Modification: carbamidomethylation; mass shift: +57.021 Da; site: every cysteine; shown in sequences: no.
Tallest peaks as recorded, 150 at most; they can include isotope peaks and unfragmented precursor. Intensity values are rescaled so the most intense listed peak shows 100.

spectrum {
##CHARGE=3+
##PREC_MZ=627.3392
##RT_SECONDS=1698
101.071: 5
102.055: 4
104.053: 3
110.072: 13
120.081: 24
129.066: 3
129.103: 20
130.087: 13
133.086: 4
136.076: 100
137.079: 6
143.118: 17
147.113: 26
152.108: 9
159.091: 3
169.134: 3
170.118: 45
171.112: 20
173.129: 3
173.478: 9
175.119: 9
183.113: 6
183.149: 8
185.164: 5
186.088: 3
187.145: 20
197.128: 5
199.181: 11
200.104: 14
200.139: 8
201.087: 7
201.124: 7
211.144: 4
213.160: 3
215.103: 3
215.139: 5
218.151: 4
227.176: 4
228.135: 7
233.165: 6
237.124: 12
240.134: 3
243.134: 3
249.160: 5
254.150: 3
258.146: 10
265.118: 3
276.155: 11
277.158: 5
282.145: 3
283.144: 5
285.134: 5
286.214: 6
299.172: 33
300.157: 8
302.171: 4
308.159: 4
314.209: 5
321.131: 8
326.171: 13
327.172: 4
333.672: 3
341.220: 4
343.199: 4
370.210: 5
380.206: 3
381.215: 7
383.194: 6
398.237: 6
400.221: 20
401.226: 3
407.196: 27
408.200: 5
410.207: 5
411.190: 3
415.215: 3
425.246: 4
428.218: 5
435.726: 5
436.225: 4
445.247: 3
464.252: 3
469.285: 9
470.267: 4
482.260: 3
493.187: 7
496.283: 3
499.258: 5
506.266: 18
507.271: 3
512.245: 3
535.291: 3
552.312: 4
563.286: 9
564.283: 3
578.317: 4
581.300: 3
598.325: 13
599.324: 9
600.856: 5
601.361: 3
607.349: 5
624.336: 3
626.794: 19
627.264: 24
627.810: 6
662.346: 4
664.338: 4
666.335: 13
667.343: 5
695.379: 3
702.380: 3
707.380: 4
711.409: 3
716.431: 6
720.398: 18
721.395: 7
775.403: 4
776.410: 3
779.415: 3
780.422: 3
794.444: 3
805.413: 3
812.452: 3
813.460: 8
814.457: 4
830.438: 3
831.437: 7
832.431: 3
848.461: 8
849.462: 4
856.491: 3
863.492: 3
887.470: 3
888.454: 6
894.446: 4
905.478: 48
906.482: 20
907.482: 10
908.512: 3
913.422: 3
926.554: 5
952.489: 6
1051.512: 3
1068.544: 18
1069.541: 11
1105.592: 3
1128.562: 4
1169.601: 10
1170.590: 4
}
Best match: VAQVAEITYGQK(hib)VMEK
ID confidence: good, 90%
Modified residues: hydroxyisobutyrylation on K12
Formula: C83H138N20O27S
Calculated monoisotopic mass: 1878.9761 Da
Error: +10.5 ppm
Bonds covered: 14 of 15
Source protein: Erlin-2 (Erlin2, Q8BFZ9)
Location: 221-236
Protein's organism: Mus musculus
Neutral mass: 1878.996 Da
Order not shown by the fragments: V1-A2
Annotated peaks: 147.113 (y1) | 276.155 (y2) | 407.196 (y3) | 506.266 (y4) | 720.398 (y5) | 848.461 (y6) | 905.478 (y7) | 1068.544 (y8) | 1169.601 (y9) | 171.112 (b2) | 299.172 (b3) | 398.237 (b4) | 469.285 (b5) | 598.325 (b6) | 711.409 (b7) | 812.452 (b8) | 129.103 (y1-18) | 130.087 (y1-17) | 258.146 (y2-18) | 702.380 (y5-18) | 830.438 (y6-18) | 831.437 (y6-17) | 887.470 (y7-18) | 888.454 (y7-17) | 1051.512 (y8-17) | 282.145 (b3-17) | 381.215 (b4-17) | 581.300 (b6-17) | 794.444 (b8-18) | 143.118 (a2) | 186.088 (int GQ) | 187.145 (int IT-28) | 197.128 (int IT-18) | 200.104 (int AQ) | 200.139 (int QV-28) | 201.087 (int AE) | 215.139 (int IT) | 228.135 (int QV) | 237.124 (int TY-28) | 243.134 (int EI) | 265.118 (int TY) | 286.214 (int K(hib)V-28) | 300.157 (int VAE) | 314.209 (int K(hib)V) | 343.199 (int QK(hib)) | 370.210 (int AQVA) | 400.221 (int GQK(hib)) | 428.218 (int QVAE) | 445.247 (int K(hib)VM) | 563.286 (int YGQK(hib)) | 101.071 (Imm-Q) | 102.055 (Imm-E) | 104.053 (Imm-M) | 136.076 (Imm-Y) | 137.079 (Imm-Y isotope) | 277.158 (y2 isotope) | 401.226 (int GQK(hib) isotope) | 408.200 (y3 isotope) | 507.271 (y4 isotope) | 599.324 (b6 isotope) | 849.462 (y6 isotope) | 906.482 (y7 isotope) | 907.482 (y7 2nd isotope) | 1069.541 (y8 isotope)

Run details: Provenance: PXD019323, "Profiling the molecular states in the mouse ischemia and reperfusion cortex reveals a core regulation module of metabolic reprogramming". Sample from Mus musculus. The digest was prepared with trypsin. Acquisition: HCD on Q Exactive Plus.